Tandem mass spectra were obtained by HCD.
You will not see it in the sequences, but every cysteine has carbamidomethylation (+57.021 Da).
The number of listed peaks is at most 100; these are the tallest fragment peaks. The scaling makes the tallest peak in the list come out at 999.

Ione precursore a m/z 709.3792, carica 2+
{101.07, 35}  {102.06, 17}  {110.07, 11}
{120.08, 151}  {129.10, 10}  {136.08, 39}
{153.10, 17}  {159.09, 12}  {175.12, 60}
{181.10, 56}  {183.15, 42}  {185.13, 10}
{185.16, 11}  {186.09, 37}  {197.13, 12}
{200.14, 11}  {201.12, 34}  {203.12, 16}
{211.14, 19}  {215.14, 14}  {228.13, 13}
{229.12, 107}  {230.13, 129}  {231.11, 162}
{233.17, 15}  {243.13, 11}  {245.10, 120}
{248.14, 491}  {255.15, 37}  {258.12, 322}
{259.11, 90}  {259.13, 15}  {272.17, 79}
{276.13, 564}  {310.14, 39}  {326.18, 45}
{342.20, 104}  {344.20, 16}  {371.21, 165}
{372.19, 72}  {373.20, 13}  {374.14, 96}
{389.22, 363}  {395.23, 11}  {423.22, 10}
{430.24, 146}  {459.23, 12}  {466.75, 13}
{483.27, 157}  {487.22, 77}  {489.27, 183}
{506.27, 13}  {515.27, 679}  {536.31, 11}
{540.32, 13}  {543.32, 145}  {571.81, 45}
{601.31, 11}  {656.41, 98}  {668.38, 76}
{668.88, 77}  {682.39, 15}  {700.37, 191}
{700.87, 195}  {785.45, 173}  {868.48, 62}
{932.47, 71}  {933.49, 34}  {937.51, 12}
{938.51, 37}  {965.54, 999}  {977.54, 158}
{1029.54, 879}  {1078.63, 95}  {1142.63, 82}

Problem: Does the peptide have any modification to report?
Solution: Yes, this peptide carries oxidation on M5.

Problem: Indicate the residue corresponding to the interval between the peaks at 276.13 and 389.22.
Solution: The two peaks differ by 113.09; this matches leucine or isoleucine (L/I), residue mass 113.08.

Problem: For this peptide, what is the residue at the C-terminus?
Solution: Arginine (R).

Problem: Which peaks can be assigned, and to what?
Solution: 175.12: y1+ +R, 272.17: y2+ +P, 430.24: y4+ +SA, 543.32: y5+ +I, 656.41: y6+ +I, 785.45: y7+ +E, 466.75: y8++ +M(+15.99), 1029.54: y9+ +P, 515.27: y9++, 1142.63: y10+ +I, 571.81: y10++, 276.13: b2+ +QF, 389.22: b3+ +I, 255.15: y2-NH3+, 326.18: y3-NH3+, 868.48: y8-CH4SO+, 965.54: y9-CH4SO+, 483.27: y9-CH4SO++, 506.27: y9-H2O++, 1078.63: y10-CH4SO+, 258.12: b2-H2O+, 259.11: b2-NH3+, 371.21: b3-H2O+, 372.19: b3-NH3+, 101.07: a1+, 248.14: a2+, 700.37: prec-H2O++, 183.15: int(IP-CO), 201.12: int(IS), 211.14: int(IP), 215.14: int(EI-CO), 243.13: int(EI), 245.10: int(PM(+15.99)), 374.14: int(PM(+15.99)E), 487.22: int(IPM(+15.99)E), 102.06: E immonium, 120.08: F immonium, 700.87: prec-H2O++ 13C

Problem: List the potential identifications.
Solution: QFIPM(+15.99)EIISAPR - 99%

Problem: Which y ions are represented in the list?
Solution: y1, y2, y4, y5, y6, y7, y8, y9 and y10.

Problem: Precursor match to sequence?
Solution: The calculated value is m/z 709.3790, and the resulting error is +0.2 ppm.